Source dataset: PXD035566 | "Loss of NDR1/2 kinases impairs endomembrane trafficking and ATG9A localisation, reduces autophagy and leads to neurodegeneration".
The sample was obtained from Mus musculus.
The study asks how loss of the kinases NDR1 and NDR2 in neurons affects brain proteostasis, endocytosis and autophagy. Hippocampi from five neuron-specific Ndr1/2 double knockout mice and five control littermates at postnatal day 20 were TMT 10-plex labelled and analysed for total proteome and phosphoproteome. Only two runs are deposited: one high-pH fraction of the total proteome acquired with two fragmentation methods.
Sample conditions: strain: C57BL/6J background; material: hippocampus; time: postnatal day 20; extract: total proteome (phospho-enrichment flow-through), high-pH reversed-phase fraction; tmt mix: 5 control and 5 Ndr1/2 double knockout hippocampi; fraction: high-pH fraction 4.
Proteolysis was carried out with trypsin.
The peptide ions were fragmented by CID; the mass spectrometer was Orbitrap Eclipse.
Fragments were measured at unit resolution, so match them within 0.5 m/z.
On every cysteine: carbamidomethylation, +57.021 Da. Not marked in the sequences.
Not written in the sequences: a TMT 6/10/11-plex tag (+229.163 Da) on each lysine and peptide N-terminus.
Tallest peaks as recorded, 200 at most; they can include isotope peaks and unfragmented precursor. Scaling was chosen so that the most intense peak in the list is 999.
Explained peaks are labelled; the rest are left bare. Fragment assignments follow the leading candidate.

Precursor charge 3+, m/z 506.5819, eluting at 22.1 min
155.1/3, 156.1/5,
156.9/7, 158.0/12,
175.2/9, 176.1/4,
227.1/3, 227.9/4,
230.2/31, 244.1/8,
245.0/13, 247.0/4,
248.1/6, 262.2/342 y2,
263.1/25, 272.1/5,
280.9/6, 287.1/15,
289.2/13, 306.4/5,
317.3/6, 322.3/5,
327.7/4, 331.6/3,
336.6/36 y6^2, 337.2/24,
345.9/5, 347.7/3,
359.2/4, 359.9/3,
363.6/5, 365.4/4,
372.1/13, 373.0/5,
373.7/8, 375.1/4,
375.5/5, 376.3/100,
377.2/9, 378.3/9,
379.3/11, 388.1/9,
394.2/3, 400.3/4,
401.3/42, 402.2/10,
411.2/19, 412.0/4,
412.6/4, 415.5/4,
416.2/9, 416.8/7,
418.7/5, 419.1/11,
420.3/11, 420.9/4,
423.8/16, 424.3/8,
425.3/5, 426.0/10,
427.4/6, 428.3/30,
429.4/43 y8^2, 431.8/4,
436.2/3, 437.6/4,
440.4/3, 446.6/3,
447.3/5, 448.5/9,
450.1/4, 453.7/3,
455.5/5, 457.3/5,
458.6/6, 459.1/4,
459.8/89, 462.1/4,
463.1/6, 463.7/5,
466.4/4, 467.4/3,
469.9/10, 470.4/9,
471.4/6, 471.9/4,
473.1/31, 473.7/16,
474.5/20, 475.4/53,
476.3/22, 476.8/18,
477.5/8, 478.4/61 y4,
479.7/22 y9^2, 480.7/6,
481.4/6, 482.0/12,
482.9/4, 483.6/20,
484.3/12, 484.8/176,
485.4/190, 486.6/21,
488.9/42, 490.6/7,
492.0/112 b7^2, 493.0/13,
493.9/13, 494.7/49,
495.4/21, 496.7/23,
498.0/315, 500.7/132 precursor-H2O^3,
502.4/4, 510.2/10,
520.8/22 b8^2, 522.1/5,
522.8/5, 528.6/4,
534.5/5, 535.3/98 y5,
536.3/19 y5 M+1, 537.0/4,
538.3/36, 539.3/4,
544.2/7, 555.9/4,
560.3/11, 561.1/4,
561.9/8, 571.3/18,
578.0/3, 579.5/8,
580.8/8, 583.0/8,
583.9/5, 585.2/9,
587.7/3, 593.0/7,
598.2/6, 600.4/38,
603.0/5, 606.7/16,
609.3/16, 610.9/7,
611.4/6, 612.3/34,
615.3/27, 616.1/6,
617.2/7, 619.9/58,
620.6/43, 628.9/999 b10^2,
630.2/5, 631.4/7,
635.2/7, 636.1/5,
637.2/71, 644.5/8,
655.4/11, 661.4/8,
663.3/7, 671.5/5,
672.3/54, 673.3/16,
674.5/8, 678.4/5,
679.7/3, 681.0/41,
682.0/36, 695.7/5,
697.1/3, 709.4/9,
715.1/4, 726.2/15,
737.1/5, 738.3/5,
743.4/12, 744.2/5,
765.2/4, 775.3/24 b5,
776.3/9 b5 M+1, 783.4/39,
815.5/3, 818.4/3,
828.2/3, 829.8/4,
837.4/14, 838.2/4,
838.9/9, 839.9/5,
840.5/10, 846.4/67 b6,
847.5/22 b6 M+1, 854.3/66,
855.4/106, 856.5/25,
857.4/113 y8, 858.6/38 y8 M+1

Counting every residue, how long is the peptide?
12 residues long.

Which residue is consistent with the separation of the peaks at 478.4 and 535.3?
A gap of 56.9 fits glycine (G), residue mass 57.0.

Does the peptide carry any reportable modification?
Negative.

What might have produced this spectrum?
CVATNAHGTDSR (prob. 99%)

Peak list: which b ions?
b5, b6, b7, b8 and b10.

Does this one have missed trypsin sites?
None.

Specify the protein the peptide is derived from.
Intercellular adhesion molecule 5 (Icam5, Q60625), residues 724 to 735.

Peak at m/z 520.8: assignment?
The peak at m/z 520.8 is assigned to b8^2, which represents the first 8 residues (CVATNAHG), charge 2+.